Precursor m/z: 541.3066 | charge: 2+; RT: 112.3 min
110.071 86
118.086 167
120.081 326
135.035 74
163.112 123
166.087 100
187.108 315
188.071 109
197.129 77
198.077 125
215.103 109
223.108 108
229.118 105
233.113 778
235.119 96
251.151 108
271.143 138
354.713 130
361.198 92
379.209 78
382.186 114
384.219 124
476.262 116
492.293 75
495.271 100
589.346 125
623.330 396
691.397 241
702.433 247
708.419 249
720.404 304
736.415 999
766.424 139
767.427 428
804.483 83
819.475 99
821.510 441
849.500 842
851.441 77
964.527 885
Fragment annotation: 736.415 = b6; 964.527 = b8; 849.500 = b7; 233.113 = y2; 623.330 = b5; 120.081 = imm F; 708.419 = a6; 702.433 = internal PHLQLL; 118.086 = y1; 589.346 = internal PHLQL; 476.262 = internal PHLQ; 382.186 = b3; 215.103 = y2-H2O; 251.151 = internal HL; 229.118 = internal LD; 495.271 = b4; 819.475 = y7-H2O; 235.119 = internal PH; 110.071 = imm H; 379.209 = internal HLQ; 492.293 = internal HLQL
Ranking:
* FPHLQLLDV, probability 0.99
Chemical formula: C52H80N12O13
Matched intensity: 65%
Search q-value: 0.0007
Protein: Leucine-rich repeat-containing protein 58 (LRRC58, Q96CX6)
Organism: Homo sapiens
Measured neutral mass: 1080.599 Da
Order taken from the database: F1-H3

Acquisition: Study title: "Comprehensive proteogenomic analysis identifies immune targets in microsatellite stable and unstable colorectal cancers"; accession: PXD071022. Source organism: Homo sapiens. Recorded for this sample: material: primary tumor tissue (colon); clinical group: colorectal adenocarcinoma; extract: HLA class I peptides (W6/32 immunoprecipitation). Protease digestion: not performed. MS used: Orbitrap Ascend.